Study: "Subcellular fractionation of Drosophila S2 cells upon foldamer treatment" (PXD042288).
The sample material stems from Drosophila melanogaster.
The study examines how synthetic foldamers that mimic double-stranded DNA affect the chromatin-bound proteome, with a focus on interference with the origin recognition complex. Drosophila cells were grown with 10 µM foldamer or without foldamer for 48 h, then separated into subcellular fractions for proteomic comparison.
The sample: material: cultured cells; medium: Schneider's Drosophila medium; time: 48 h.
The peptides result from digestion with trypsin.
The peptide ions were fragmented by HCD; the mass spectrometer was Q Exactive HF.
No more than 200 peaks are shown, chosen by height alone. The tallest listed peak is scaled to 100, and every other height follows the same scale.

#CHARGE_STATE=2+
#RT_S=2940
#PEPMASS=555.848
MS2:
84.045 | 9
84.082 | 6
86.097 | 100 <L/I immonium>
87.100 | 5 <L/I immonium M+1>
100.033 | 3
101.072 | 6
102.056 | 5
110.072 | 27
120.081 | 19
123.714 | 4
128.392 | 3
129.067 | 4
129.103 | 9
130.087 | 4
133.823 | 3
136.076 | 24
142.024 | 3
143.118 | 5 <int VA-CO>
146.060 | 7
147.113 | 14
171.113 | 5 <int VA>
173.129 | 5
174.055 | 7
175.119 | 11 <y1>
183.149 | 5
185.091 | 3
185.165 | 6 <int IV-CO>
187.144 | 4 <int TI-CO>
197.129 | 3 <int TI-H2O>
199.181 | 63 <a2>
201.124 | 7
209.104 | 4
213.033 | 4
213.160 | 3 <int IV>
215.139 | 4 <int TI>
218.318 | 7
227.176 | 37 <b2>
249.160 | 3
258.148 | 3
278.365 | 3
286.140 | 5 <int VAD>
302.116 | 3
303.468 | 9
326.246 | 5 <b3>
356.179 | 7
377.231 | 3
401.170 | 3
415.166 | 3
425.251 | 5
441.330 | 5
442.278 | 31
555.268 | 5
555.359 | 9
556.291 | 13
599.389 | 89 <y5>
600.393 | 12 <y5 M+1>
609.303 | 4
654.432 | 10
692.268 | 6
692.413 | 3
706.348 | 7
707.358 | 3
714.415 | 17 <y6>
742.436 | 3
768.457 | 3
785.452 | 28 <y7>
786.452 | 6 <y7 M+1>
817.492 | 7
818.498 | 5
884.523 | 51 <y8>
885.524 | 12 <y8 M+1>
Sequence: LIVADPTIIR (firm)
PTMs: none | Calculated mass: 1109.6808 Da | Bond coverage: 5 of 9 | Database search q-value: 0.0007